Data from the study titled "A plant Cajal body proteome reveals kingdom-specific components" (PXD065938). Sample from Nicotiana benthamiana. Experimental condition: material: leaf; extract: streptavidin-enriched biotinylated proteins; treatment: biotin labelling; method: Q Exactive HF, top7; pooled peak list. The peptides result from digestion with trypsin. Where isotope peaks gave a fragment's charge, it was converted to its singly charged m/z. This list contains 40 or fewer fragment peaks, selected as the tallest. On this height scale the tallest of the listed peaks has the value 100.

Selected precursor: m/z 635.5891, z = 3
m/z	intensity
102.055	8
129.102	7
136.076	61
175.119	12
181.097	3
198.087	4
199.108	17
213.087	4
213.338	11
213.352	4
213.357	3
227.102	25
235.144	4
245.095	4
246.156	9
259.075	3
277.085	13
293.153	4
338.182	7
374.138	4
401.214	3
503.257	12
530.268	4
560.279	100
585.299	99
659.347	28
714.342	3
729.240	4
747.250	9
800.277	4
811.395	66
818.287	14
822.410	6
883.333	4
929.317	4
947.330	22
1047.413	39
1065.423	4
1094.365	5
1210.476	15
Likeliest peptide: M[Oxidation]PEEEDAEM[Oxidation]PEPSPER, confident, 99%
Calculated mass: 1903.7452 Da
Mass error: +0.2 ppm
Intensity explained: 42%
Order not fixed by the main ion series: M1-P2, E4-D6, P12-S13, P14-E15
Peak annotations:
102.055	8	imm. E
129.102	7	none
136.076	61	none
175.119	12	y1
181.097	3	b2-CH4SO
198.087	4	none
199.108	17	none
213.087	4	none
213.338	11	none
213.352	4	none
213.357	3	none
227.102	25	none
235.144	4	none
245.095	4	b2
246.156	9	none
259.075	3	none
277.085	13	none
293.153	4	y5++
338.182	7	none
374.138	4	b3
401.214	3	y3
503.257	12	none
530.268	4	none
560.279	100	none
585.299	99	y5
659.347	28	none
714.342	3	y6
729.240	4	b6-H2O
747.250	9	b6
800.277	4	b7-H2O
811.395	66	y7
818.287	14	b7
822.410	6	none
883.333	4	b8-CH4SO
929.317	4	b8-H2O
947.330	22	b8
1047.413	39	none
1065.423	4	none
1094.365	5	b9
1210.476	15	none